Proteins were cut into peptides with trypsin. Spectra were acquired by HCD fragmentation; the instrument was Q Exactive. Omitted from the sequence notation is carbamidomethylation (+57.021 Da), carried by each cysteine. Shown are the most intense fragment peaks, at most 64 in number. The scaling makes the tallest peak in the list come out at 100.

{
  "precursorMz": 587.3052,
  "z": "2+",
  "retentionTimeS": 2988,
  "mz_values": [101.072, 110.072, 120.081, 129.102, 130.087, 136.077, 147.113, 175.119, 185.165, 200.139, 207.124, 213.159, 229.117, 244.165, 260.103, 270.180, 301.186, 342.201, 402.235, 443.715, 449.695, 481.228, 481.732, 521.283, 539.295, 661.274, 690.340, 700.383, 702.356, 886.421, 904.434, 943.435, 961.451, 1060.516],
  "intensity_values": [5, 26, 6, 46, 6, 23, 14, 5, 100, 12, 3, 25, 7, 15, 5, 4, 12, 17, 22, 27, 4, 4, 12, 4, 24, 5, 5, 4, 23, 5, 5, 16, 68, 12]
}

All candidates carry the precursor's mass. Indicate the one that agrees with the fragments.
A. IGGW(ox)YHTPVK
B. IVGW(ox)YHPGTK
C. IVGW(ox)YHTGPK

Choice C, IVGW(ox)YHTGPK. The number of matched b and y ions is 2 for A, 10 for B and 12 for C.

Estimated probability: 0.90
What each peak is:
  185.165 a2
  961.451 y8
  129.102 y1-H2O
  443.715 y7-H2O^2
  110.072 imm H
  213.159 b2
  539.295 y5
  702.356 y6
  136.077 imm Y
  402.235 y4
  943.435 y8-H2O
  244.165 y2
  147.113 y1
  301.186 y3
  1060.516 y9
  130.087 y1-NH3
  260.103 internal GW(ox)
  904.434 y7
  886.421 y7-H2O
  481.228 y8^2
  521.283 y5-H2O
  270.180 b3